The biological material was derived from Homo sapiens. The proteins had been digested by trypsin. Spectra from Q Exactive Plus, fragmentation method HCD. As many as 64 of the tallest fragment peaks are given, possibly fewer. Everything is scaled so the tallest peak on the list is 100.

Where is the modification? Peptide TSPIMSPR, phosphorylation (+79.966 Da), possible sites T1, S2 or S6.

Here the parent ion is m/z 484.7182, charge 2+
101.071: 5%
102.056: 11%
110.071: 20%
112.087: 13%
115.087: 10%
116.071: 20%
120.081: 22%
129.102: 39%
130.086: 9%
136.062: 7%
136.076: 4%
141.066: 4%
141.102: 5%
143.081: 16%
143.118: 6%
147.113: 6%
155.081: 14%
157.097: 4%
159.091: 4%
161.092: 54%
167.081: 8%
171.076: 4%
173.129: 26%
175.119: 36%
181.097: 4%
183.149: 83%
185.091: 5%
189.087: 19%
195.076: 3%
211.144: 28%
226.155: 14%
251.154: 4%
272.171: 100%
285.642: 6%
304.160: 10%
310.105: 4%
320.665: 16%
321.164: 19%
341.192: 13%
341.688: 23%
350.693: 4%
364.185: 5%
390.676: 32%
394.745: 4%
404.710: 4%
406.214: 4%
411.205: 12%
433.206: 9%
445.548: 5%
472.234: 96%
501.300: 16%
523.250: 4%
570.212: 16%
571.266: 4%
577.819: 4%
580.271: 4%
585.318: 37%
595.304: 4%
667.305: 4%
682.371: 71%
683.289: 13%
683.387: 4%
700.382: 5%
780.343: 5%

Supporting ion data: b2 at 189.087, y6++ at 390.676 and y4 at 570.212. Fit: S6, not S2. b2 at 189.087, y6++ at 390.676 and y4 at 570.212 can be matched with the modification on S6, but not with it on T1. The peptide is TSPIMS(ph)PR, with the modification on S6.

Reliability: 99%
Ions assigned: y1 (175.119) | y2 (272.171) | y4 (570.212) | y5 (683.289) | y6 (780.343) | y6++ (390.676) | b2 (189.087) | y3-H3PO4 (341.192) | y4-H3PO4 (472.234) | y5-H3PO4 (585.318) | y6-H3PO4 (682.371) | y6-H3PO4++ (341.688) | b2-H2O (171.076) | a2 (161.092) | internal SP-CO (157.097) | internal SP-H2O (167.081) | internal PI-CO (183.149) | internal SP (185.091) | internal PI (211.144) | imm(R-NH3) (112.087)